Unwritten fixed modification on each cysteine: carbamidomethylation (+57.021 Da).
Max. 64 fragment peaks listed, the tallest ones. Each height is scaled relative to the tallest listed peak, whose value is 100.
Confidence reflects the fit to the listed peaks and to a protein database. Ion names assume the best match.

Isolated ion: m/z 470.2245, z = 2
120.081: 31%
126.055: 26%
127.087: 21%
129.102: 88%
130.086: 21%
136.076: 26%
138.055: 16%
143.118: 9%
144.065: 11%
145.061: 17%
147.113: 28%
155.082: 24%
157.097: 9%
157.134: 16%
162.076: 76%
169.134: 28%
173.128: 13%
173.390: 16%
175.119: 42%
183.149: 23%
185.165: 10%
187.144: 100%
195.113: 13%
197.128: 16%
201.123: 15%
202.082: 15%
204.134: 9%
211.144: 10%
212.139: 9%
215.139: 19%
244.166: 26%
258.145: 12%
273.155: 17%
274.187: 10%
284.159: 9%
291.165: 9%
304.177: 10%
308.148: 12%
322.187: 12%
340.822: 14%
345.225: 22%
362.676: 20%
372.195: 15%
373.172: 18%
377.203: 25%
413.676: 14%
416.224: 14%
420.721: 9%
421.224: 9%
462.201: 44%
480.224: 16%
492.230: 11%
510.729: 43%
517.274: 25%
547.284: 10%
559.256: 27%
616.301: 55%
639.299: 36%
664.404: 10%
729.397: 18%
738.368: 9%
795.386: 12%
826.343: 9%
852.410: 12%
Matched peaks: y1 147.113, y3 377.203, y4 492.230, y5 639.299, y6 738.368, y7 795.386, y8 852.410, b2 145.061, b3 202.082, y1-H2O 129.102, y1-NH3 130.086, y2-H2O 258.145, immonium F 120.081
Likeliest peptide: SGGVFDTEK
Confidence: 99%
Lower-ranked matches: nothing close
Theoretical neutral mass: 938.4345 Da
Precursor mass error: -0.1 ppm
Explained intensity: 23%
Backbone bonds with an ion: 7 of 8
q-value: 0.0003
Measured neutral mass: 938.434 Da

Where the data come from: Experimental condition: organism: human gut microbiota; material: fecal microbes (stool). Proteins were proteolysed with trypsin. The measurements used Orbitrap Fusion as the mass spectrometer and HCD for fragmentation.